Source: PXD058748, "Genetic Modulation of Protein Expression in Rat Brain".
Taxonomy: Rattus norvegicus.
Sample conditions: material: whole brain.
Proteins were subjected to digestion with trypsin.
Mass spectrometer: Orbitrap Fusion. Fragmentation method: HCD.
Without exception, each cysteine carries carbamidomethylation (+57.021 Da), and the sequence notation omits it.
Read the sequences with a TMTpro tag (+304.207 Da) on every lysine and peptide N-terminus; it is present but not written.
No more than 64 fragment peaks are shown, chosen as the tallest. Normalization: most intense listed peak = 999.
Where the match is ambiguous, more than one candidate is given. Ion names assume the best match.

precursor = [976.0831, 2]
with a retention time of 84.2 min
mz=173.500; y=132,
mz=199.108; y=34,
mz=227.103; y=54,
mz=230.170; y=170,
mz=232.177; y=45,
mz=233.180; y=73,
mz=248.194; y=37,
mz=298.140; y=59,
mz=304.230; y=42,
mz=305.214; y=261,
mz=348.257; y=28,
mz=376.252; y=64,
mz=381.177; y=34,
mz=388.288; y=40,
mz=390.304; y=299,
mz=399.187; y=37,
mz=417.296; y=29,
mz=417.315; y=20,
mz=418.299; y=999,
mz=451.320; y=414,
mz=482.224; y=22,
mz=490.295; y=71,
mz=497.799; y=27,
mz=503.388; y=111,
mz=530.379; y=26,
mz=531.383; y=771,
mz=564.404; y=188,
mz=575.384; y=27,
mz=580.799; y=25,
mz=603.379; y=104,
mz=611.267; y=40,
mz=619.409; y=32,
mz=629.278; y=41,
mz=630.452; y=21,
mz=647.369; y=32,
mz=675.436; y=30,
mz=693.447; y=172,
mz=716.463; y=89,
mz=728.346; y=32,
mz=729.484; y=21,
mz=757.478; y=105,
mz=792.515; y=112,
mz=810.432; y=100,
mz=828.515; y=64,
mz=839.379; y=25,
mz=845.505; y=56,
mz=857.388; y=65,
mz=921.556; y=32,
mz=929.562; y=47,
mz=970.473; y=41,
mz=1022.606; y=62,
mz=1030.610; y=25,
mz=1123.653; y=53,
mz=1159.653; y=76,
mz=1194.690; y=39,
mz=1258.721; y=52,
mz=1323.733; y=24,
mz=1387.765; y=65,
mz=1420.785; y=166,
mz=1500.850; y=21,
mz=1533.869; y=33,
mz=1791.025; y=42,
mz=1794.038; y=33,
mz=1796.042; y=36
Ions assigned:
int(PE-28) 199.108
int(PE) 227.103
int(PEA) 298.140
tag ion 305.214
a1 390.304
int(PEAT) 399.187
b1 418.299
y1 451.320
a2 503.388
b2 531.383
y2 564.404
int(PEATTE) 629.278
y3-18 675.436
y3 693.447
a4 729.484
b4 757.478
y4 792.515
b5 828.515
y5 921.556
b6 929.562
y6 1022.606
b7 1030.610
y7 1123.653
b8 1159.653
y8 1194.690
b9 1258.721
y9 1323.733
b10 1387.765
y10 1420.785
b11 1500.850
y11 1533.869
Peptide call: LLPEATTEVEIK (secure, 99%)
Cleavages seen: 11 of 11
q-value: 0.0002
Protein match: Sodium channel protein type 8 subunit alpha (Scn8a, O88420)
Residues: 661-672
Protein's organism: Rattus norvegicus
Neutral mass: 1950.152 Da
Order taken from the database: none